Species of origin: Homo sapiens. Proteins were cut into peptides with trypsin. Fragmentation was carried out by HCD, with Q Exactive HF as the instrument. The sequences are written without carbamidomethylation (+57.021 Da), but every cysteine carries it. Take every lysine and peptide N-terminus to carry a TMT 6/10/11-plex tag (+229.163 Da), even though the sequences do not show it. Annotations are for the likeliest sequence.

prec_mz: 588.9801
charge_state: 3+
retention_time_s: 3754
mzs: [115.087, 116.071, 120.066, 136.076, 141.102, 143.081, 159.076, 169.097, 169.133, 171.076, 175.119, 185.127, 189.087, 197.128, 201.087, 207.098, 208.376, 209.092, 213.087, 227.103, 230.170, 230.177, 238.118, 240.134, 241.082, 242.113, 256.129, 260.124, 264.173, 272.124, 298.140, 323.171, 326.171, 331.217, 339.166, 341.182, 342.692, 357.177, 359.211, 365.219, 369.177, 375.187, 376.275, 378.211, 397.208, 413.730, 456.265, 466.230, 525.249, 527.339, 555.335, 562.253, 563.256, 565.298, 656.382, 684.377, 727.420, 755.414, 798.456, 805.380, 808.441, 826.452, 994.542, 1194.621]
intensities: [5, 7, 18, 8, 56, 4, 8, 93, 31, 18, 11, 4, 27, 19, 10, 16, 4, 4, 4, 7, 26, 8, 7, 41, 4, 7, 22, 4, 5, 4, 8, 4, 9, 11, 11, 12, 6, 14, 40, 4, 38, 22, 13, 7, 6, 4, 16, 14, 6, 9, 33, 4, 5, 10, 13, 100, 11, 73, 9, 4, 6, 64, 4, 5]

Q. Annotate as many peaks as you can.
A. 120.066 = y1, 207.098 = y2, 375.187 = y4, 359.211 = b1, 456.265 = b2, 555.335 = b3, 684.377 = b4, 755.414 = b5, 826.452 = b6, 994.542 = b8, 1194.621 = b10, 189.087 = y2-H2O, 260.124 = y3-H2O, 357.177 = y4-H2O, 808.441 = b6-H2O, 331.217 = a1, 527.339 = a3, 656.382 = a4, 727.420 = a5, 798.456 = a6, 115.087 = internal AA-CO, 141.102 = internal AP-CO, 143.081 = internal AA, 159.076 = internal AS, 169.097 = internal AP, 169.133 = internal PV-CO, 197.128 = internal PV, 201.087 = internal EA, 209.092 = internal EP-H2O, 227.103 = internal EP, 238.118 = internal PAS-H2O, 240.134 = internal AAP, 256.129 = internal PAS, 272.124 = internal EAA, 298.140 = internal AEP, 326.171 = internal PVE, 365.219 = internal PVPA, 369.177 = internal EAAP, 397.208 = internal PVEA, 466.230 = internal PAAEP, 565.298 = internal PVEAAP, 230.170 = tag ion

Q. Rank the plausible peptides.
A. EPVEAAPAAEPVPAST (0.99)

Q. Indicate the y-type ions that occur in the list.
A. y1, y2 and y4.

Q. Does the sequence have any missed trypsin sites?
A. No missed sites.